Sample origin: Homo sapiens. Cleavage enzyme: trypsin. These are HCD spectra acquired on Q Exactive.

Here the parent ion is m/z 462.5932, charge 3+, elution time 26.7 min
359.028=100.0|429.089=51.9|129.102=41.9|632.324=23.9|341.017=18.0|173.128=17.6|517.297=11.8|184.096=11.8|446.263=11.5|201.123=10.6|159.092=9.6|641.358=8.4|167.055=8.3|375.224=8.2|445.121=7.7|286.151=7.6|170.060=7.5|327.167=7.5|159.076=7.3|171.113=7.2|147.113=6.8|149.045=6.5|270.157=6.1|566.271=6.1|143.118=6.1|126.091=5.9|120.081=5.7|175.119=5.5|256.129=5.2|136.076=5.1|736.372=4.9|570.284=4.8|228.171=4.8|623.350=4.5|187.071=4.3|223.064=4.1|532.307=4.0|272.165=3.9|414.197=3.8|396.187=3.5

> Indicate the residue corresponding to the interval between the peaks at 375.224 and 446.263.
Observed 71.039, residue mass 71.037, matched to alanine (A).

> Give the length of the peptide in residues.
Residues: 13.

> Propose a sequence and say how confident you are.
VKPSAASIDAAK[Succinyl]K [90%]

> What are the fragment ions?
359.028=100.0 [?]|429.089=51.9 [?]|129.102=41.9 [y1-H2O]|632.324=23.9 [y5]|341.017=18.0 [?]|173.128=17.6 [?]|517.297=11.8 [y4]|184.096=11.8 [?]|446.263=11.5 [y3]|201.123=10.6 [?]|159.092=9.6 [?]|641.358=8.4 [b7]|167.055=8.3 [?]|375.224=8.2 [y2]|445.121=7.7 [?]|286.151=7.6 [?]|170.060=7.5 [?]|327.167=7.5 [?]|159.076=7.3 [?]|171.113=7.2 [?]|147.113=6.8 [y1]|149.045=6.5 [?]|270.157=6.1 [?]|566.271=6.1 [?]|143.118=6.1 [?]|126.091=5.9 [?]|120.081=5.7 [?]|175.119=5.5 [?]|256.129=5.2 [?]|136.076=5.1 [?]|736.372=4.9 [?]|570.284=4.8 [?]|228.171=4.8 [b2]|623.350=4.5 [b7-H2O]|187.071=4.3 [?]|223.064=4.1 [?]|532.307=4.0 [?]|272.165=3.9 [?]|414.197=3.8 [?]|396.187=3.5 [?]

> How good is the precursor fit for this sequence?
The deviation from the calculated m/z of 462.5927 is +1.1 ppm.